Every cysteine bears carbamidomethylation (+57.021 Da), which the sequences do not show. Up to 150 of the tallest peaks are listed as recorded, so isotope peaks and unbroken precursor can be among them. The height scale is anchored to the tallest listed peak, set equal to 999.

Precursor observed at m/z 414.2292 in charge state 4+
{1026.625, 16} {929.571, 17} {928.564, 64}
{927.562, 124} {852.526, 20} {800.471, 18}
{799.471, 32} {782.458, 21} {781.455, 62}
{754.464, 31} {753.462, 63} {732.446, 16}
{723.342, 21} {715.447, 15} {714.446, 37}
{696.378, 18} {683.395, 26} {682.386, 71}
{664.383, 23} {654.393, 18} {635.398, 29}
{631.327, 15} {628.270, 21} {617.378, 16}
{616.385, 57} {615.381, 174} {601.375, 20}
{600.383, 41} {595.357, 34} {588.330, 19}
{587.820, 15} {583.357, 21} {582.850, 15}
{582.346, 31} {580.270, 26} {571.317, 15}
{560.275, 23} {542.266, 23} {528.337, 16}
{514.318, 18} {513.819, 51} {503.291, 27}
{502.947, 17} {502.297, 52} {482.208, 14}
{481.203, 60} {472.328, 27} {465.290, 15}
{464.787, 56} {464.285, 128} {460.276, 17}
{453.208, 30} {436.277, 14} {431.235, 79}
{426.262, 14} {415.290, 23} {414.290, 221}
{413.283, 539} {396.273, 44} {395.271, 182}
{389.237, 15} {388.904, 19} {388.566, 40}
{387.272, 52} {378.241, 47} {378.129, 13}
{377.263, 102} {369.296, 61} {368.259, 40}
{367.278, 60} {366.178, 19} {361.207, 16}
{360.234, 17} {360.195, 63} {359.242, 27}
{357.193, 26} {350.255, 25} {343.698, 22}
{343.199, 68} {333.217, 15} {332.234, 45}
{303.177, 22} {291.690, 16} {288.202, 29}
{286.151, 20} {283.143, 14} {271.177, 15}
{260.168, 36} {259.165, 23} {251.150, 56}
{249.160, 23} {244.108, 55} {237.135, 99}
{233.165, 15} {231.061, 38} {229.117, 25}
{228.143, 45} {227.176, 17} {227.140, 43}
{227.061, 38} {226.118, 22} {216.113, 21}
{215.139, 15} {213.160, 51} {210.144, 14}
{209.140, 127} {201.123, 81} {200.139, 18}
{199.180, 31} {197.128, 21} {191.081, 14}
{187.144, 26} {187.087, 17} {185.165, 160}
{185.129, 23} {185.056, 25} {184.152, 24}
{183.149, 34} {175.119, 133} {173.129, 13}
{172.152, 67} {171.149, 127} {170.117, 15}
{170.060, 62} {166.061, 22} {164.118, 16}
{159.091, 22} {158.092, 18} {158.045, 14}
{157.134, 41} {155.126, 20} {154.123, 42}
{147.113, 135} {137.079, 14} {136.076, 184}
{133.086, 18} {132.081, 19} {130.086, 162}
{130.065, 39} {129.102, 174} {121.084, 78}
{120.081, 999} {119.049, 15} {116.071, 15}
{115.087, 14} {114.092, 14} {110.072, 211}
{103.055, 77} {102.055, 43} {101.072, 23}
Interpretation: FN(deam)DIHVPVRLESVK - probable, 90%
Mods: deamidation on N2
Elemental formula: C75H120N20O22
Error: -0.6 ppm
Share of listed intensity explained: 34%
From protein: Sister chromatid cohesion protein PDS5 homolog A (PDS5A, Q29RF7)
Position in protein: 332-345
Taxon: Homo sapiens
Measured neutral mass: 1652.888 Da
What each peak is: 147.113: y1, 927.562: y8, 464.285: y8++, 1026.625: y9, 513.819: y9++, 582.346: y10++, 388.566: y10+++, 426.262: y11+++, 502.947: y13+++, 378.129: b3, 628.270: b5, 129.102: y1-H2O, 130.086: y1-NH3, 587.820: b10-H2O++, 366.178: internal DIH, 481.203: internal N(deam)DIH, 595.357: internal PVRLE, 682.386: internal PVRLES, 102.055: E immonium, 110.072: H immonium, 120.081: F immonium, 121.084: F immonium isotope, 388.904: y10+++ isotope, 389.237: y10+++ 2nd isotope, 464.787: y8++ isotope, 465.290: y8++ 2nd isotope, 482.208: internal N(deam)DIH isotope, 514.318: y9++ isotope, 582.850: y10++ isotope, 683.395: internal PVRLES isotope, 928.564: y8 isotope, 929.571: y8 2nd isotope

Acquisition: The sample under study is from Homo sapiens. The sample: material: peripheral blood mononuclear cells; treatment: inflammatory stimulation; extract: nuclear proteins; method: Q Exactive LC-MS/MS. The digestion used trypsin. Fragmentation mode: HCD.